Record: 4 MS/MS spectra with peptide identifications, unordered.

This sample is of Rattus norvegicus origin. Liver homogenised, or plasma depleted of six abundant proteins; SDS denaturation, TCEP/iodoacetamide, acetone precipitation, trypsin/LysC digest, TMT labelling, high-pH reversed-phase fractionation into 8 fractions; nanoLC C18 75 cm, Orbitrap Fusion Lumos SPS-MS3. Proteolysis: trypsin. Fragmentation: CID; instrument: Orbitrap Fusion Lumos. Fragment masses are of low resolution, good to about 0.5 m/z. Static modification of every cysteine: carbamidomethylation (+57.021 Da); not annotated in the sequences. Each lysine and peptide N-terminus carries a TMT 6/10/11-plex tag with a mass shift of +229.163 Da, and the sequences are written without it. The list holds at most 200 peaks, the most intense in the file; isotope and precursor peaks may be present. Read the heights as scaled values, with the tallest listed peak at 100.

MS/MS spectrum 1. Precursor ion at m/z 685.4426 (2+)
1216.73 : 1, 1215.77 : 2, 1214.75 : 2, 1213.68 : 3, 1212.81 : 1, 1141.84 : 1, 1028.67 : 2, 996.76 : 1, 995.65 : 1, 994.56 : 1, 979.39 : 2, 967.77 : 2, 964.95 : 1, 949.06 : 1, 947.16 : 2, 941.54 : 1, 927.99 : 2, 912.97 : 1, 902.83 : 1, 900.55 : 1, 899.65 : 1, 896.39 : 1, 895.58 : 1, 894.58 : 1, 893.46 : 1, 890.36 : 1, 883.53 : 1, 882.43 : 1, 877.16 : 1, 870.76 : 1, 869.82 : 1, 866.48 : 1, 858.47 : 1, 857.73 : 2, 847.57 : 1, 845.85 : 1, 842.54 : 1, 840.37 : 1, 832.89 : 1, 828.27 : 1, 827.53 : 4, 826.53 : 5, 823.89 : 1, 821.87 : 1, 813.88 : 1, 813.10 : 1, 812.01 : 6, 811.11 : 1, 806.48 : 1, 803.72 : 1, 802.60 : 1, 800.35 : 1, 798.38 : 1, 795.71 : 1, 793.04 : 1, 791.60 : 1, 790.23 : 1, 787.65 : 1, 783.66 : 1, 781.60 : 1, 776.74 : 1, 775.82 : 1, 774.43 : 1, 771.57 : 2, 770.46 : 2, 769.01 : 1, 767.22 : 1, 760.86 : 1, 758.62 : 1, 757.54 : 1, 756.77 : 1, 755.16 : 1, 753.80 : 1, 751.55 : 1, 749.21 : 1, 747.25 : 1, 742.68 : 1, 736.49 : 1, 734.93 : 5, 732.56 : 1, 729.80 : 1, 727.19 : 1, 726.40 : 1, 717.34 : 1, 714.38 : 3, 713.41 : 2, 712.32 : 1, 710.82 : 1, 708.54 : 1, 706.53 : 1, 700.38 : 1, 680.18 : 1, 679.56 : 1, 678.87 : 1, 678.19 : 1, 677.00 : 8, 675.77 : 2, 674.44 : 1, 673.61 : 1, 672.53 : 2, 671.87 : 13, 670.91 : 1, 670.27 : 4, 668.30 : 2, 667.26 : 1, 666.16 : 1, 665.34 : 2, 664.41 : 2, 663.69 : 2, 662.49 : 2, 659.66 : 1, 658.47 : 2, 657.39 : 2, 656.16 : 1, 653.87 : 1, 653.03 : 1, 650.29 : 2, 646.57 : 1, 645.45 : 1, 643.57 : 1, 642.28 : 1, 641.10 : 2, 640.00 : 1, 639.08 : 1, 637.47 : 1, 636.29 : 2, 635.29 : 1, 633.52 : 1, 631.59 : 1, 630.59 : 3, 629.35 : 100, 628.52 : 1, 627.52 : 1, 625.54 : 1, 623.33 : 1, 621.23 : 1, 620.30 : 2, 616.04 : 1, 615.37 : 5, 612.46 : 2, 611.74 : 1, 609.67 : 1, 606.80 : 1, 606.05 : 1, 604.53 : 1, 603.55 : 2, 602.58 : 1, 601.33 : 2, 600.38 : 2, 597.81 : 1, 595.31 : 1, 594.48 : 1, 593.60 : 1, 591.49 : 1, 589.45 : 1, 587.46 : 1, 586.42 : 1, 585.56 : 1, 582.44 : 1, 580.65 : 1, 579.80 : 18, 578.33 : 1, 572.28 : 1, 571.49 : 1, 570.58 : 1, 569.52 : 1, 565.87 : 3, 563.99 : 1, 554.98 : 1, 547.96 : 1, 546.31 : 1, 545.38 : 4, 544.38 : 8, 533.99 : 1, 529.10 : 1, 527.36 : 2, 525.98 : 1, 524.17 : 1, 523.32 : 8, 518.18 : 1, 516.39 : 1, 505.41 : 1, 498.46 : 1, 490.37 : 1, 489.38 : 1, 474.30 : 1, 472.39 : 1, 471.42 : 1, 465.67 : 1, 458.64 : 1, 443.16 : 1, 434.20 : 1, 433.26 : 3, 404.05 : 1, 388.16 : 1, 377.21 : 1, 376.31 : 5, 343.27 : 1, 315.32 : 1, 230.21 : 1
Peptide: LQELLPAK (probable, 90%)
Explained peaks: 376.31 (y1+), 377.21 (y1+ isotope), 544.38 (y3+), 545.38 (y3+ isotope), 600.38 (b3+), 657.39 (y4+), 713.41 (b4+), 826.53 (b5+)

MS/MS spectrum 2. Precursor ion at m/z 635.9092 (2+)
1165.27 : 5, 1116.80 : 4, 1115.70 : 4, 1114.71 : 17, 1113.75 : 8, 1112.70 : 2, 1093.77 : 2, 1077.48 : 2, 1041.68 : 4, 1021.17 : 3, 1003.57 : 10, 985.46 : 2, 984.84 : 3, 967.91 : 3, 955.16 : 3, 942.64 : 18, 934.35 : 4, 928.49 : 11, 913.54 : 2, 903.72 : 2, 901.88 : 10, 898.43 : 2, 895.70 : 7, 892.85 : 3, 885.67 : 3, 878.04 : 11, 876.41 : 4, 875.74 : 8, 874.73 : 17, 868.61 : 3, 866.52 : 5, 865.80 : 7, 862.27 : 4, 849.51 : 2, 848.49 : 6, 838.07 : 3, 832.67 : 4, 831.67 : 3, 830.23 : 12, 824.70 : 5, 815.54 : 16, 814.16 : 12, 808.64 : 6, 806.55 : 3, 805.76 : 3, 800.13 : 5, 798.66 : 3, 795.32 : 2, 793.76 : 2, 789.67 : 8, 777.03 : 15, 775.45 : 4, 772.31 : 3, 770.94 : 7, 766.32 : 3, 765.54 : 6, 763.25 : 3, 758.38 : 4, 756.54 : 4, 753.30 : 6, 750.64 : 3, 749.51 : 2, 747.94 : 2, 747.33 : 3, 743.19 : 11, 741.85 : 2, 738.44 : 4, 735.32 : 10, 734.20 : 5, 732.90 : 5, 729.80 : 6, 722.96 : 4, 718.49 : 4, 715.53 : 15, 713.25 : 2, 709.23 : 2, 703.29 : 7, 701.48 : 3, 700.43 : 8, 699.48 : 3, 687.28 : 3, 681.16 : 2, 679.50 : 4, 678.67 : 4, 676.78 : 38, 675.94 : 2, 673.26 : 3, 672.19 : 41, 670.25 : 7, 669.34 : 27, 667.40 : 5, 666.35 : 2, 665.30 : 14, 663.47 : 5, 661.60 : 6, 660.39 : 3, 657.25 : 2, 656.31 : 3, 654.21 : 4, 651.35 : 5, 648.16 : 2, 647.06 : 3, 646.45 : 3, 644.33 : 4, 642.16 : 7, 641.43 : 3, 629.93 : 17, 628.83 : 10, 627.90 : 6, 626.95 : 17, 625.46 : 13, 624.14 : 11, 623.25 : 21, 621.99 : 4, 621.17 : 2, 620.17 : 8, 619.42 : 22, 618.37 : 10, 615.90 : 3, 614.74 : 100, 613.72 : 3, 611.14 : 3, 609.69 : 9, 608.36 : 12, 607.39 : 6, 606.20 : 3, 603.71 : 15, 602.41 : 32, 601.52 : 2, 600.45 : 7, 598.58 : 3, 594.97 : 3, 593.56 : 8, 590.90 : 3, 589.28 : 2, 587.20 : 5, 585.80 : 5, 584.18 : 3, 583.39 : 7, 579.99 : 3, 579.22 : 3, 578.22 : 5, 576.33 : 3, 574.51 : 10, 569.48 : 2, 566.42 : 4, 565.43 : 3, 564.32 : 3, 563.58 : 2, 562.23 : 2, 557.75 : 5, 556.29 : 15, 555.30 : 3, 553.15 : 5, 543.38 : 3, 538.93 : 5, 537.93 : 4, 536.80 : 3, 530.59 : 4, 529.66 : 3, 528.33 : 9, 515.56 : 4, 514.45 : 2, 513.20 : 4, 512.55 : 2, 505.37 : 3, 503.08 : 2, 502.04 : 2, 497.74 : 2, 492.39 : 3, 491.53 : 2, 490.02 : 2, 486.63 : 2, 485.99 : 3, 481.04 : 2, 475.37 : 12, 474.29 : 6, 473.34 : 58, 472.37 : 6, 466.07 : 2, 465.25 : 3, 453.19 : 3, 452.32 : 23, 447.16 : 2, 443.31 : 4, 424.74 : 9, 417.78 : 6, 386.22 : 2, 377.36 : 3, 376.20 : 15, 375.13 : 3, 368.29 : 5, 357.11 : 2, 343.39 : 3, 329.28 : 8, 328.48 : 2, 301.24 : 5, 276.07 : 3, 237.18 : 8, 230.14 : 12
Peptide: VGGILPEK (probable, 85%)
Explained peaks: 301.24 (a1+), 329.28 (b1+), 376.20 (y1+), 377.36 (y1+ isotope), 505.37 (y2+), 556.29 (b4+), 602.41 (y3+), 626.95 (p-H2O++), 669.34 (b5+), 670.25 (b5+ isotope), 715.53 (y4+), 942.64 (y7+)

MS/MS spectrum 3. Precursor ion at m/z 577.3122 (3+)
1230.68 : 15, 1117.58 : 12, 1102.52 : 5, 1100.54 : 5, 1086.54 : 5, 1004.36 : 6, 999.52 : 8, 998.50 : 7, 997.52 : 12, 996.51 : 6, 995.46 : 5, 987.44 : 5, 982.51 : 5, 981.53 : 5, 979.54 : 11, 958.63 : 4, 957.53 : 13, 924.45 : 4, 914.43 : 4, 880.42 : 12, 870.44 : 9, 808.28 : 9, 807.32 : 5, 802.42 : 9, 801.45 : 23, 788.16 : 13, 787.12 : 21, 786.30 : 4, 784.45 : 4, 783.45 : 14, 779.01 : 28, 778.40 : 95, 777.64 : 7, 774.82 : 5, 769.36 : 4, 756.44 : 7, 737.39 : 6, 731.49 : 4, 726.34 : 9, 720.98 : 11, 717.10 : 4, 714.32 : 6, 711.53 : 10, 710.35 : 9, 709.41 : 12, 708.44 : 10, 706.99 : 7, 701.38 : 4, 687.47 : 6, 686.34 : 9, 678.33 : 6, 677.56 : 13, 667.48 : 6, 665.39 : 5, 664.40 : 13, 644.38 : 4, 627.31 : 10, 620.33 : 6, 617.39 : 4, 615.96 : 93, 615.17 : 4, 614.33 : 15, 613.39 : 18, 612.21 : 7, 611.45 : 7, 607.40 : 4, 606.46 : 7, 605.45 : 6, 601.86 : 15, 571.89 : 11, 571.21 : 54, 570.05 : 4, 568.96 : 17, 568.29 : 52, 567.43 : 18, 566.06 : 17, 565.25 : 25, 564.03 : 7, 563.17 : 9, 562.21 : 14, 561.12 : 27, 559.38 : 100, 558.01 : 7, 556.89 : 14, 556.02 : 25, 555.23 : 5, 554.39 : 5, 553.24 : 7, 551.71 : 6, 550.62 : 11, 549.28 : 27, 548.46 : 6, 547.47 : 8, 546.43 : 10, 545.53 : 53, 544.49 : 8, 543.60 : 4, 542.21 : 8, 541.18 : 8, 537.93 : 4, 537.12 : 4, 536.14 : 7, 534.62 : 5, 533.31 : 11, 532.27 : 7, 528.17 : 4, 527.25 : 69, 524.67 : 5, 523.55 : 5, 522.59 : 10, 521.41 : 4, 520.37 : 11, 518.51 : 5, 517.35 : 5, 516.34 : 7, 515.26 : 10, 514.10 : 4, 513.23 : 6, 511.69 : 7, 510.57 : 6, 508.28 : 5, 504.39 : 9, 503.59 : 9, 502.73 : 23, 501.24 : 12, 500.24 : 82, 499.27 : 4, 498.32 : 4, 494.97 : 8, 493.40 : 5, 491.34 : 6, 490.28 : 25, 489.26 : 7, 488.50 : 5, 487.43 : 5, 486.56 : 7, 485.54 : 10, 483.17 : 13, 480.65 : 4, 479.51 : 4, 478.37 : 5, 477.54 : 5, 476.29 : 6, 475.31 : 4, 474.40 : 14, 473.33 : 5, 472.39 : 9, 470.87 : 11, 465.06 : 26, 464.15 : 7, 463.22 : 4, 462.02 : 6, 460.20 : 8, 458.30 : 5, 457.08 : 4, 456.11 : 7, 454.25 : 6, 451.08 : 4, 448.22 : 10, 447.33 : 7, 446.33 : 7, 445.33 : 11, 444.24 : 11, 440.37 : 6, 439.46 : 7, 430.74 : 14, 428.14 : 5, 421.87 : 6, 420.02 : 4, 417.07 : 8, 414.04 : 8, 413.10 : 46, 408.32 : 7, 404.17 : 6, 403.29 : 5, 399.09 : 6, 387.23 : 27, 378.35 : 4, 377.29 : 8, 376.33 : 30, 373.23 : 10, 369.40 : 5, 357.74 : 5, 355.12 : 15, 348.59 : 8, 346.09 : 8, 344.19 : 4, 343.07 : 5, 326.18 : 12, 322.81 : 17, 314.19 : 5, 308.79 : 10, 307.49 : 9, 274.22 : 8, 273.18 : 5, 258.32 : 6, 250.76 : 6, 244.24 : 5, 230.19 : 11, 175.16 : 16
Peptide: REEESSGLLPIDR (secure, 99%)
Explained peaks: 175.16 (y1+), 322.81 (b3++), 387.23 (b4++), 403.29 (y3+), 430.74 (b5++), 474.40 (b6++), 500.24 (y4+), 501.24 (y4+ isotope), 502.73 (b7++), 515.26 (b2+), 559.38 (b8++), 571.21 (p-H2O+++), 613.39 (y5+), 615.96 (b9++), 627.31 (b3-NH3+), 644.38 (b3+), 720.98 (b11++), 726.34 (y6+), 778.40 (b12++), 783.45 (y7+), 784.45 (y7+ isotope), 870.44 (y8+), 957.53 (y9+), 958.63 (y9+ isotope), 1086.54 (y10+), 1117.58 (b8+), 1230.68 (b9+)

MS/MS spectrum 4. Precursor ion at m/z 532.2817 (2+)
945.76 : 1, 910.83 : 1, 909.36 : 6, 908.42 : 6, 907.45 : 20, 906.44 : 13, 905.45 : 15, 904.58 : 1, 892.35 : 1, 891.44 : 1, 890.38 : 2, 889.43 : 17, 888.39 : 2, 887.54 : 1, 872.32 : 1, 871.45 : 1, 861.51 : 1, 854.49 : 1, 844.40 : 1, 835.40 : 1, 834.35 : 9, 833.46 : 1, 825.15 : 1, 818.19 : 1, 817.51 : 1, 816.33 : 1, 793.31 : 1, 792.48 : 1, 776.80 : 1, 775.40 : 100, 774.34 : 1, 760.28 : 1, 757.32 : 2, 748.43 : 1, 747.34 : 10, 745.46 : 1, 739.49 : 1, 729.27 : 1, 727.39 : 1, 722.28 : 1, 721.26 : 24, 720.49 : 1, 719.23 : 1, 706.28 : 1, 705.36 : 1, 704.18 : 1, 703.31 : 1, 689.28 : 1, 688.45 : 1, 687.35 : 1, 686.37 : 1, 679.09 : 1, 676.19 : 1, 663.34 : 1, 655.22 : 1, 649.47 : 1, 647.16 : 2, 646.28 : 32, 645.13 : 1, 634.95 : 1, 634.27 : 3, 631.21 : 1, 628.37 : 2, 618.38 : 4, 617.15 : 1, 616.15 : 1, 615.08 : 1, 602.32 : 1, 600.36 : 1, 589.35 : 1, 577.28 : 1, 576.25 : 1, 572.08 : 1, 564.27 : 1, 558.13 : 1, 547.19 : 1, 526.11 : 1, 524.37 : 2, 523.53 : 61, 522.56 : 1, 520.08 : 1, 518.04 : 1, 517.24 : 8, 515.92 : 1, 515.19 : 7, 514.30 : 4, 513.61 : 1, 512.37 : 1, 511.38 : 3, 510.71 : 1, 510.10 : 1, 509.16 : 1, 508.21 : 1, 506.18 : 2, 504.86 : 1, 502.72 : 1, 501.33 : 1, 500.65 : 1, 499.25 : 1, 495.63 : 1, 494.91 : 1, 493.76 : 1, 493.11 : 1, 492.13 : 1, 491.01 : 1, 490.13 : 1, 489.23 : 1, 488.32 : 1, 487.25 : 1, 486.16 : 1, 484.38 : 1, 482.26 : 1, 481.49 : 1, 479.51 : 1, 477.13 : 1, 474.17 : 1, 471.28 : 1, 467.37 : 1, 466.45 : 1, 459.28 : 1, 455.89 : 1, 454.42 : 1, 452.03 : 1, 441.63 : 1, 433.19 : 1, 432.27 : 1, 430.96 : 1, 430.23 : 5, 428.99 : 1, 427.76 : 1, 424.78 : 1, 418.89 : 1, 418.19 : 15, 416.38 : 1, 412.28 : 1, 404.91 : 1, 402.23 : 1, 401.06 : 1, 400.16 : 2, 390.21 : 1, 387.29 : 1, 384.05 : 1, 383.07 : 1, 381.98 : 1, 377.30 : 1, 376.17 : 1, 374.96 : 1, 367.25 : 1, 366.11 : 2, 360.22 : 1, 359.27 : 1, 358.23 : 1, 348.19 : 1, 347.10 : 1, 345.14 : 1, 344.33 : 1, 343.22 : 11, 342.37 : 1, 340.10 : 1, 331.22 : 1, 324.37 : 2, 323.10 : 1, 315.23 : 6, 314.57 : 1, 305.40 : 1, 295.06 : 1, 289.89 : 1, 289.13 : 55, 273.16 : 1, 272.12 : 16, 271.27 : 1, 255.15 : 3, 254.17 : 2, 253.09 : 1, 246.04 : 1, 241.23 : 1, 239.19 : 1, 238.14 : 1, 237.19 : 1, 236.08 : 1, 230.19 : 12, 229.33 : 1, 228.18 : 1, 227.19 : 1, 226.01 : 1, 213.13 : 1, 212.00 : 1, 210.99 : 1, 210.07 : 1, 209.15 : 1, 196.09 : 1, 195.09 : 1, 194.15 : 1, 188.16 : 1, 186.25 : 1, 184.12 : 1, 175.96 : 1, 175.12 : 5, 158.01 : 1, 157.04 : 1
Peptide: ISSEENR (secure, 99%)
Explained peaks: 175.12 (y1+), 272.12 (y2-NH3+), 289.13 (y2+), 315.23 (a1+), 343.22 (b1+), 400.16 (y3-H2O+), 418.19 (y3+), 430.23 (b2+), 517.24 (b3+), 523.53 (p-H2O++), 618.38 (a4+), 628.37 (b4-H2O+), 634.27 (y5+), 646.28 (b4+), 647.16 (b4+ isotope), 721.26 (y6+), 722.28 (y6+ isotope), 747.34 (a5+), 757.32 (b5-H2O+), 775.40 (b5+), 889.43 (b6+), 890.38 (b6+ isotope)